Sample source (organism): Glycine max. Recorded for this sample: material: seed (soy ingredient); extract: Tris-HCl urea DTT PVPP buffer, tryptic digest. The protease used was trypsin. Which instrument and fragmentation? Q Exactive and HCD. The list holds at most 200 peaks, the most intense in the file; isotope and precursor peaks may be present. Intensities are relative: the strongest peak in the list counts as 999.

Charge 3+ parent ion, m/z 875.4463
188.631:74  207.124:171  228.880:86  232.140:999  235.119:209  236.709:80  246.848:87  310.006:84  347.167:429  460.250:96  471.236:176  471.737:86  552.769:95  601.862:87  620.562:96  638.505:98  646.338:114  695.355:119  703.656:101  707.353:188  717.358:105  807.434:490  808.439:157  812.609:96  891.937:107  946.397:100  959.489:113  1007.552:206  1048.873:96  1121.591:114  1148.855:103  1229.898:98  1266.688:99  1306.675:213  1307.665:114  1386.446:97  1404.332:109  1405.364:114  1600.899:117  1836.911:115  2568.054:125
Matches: {"KNAM(+15.99)FVPHYTLNANSIIYALN(+0.98)GR": "90%"}
Calculated monoisotopic mass: 2623.3217 Da
Matched intensity: 59%
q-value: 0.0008
From protein: Glycinin G2 (GY2, P04405)
Measured neutral mass: 2623.317 Da
Order not shown by the fragments: K1-V6, P7-H8, T10-L11, N12-A13, S15-I16, I17-A19, G22-R23
Peak assignments: y(2)+ = 232.140 | y(3)+ = 347.167 | y(4)+ = 460.250 | y(7)+ = 807.434 | y(9)+ = 1007.552 | y(10)+ = 1121.591 | y(12)+ = 1306.675 | y(17)++ = 959.489 | b(6)+ = 707.353 | b(8)++ = 471.236 | b(9)++ = 552.769 | PH-CO internal = 207.124 | PH internal = 235.119 | b(8)++ iso1 = 471.737 | y(7)+ iso1 = 808.439